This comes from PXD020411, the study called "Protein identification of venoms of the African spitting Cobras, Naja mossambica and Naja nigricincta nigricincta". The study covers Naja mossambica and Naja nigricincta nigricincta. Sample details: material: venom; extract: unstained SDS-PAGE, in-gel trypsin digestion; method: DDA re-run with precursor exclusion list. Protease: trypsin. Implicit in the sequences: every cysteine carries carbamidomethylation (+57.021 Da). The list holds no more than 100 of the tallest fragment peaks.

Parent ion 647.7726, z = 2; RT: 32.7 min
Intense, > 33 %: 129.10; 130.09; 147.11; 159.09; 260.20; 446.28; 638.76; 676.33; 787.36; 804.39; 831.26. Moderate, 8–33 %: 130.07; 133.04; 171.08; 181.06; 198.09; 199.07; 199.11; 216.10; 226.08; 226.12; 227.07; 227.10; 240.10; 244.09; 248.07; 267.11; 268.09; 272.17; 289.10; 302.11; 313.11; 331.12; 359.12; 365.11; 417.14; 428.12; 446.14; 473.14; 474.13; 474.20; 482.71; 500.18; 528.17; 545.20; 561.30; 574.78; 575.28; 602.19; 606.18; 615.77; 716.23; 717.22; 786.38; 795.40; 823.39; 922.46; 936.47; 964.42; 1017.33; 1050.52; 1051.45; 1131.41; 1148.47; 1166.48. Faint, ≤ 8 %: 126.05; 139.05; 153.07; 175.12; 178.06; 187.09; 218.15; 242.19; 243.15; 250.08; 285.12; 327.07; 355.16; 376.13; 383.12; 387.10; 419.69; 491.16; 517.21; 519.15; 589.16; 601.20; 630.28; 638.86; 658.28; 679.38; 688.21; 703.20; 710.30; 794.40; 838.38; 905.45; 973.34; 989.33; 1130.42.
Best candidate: QN(+0.98)SCQDDWIK
Assignment confidence: 99%
PTMs: deamidation on N2; Chemical formula: C53H79N15O21S; Cleavages seen: 9 of 9; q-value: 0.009
Marked peaks:
129.10  y1-H2O
130.09  y1-NH3
133.04  immonium C(cam)
147.11  y1
159.09  immonium W
216.10  a2
226.08  b2-H2O
227.07  b2-NH3
242.19  y2-H2O
244.09  b2
248.07  internal SC
260.20  y2
289.10  internal CQ
302.11  internal DW
313.11  b3-H2O
331.12  b3
359.12  internal QDD
376.13  internal SCQ
417.14  internal DDW
446.28  y3
473.14  b4-H2O
474.13  b4-NH3
474.20  y7-NH3^2+
482.71  y7^2+
491.16  b4
519.15  internal CQDD
545.20  internal QDDW
561.30  y4
601.20  b5-H2O
602.19  b5-NH3
638.76  precursor-H2O^2+
676.33  y5
716.23  b6-H2O
717.22  b6-NH3
786.38  y6-H2O
787.36  y6-NH3
804.39  y6
831.26  b7-H2O
964.42  y7
1017.33  b8-H2O
1051.45  y8
1130.42  b9-H2O
1131.41  b9-NH3
1148.47  y9-H2O
1166.48  y9